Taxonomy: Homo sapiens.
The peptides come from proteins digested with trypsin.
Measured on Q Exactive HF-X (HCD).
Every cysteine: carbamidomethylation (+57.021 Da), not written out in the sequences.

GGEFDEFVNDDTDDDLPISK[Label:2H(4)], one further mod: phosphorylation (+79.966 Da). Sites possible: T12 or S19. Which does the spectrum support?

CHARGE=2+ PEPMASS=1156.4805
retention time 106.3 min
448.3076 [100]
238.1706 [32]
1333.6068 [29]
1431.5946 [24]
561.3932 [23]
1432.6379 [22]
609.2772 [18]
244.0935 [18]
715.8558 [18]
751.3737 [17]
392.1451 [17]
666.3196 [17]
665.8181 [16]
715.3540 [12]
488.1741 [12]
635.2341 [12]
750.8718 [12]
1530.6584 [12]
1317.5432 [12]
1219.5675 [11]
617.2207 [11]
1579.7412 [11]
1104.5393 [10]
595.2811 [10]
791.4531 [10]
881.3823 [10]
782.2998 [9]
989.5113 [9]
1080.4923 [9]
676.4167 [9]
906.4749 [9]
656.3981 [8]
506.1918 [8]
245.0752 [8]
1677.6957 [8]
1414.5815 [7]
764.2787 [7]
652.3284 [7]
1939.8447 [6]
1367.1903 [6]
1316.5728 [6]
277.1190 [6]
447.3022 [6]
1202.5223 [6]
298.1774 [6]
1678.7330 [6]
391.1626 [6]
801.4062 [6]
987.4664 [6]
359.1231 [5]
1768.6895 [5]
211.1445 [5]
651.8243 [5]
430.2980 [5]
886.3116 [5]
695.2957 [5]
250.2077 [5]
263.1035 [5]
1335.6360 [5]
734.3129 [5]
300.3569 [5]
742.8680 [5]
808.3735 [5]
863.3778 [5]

The site is T12, and the peptide is written GGEFDEFVNDDT[Phospho]DDDLPISK[Label:2H(4)]. y2 at 238.1706, y4 at 448.3076 and y5 at 561.3932: consistent with T12, not with S19.

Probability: 99%
Labelled peaks: 211.1445: int. LP, 238.1706: y2, 244.0935: b3, 263.1035: int. FD, 277.1190: int. EF, 298.1774: int. PIS, 391.1626: b4, 392.1451: int. EFD, 430.2980: y4-H2O, 448.3076: y4, 488.1741: b5-H2O, 506.1918: b5, 561.3932: y5, 617.2207: b6-H2O, 635.2341: b6, 676.4167: y6, 782.2998: b7, 791.4531: y7, 906.4749: y8, 989.5113: y9-H3PO4, 1104.5393: y10-H3PO4, 1202.5223: y10, 1219.5675: y11-H3PO4, 1317.5432: y11, 1333.6068: y12-H3PO4, 1431.5946: y12, 1530.6584: y13, 1579.7412: y14-H3PO4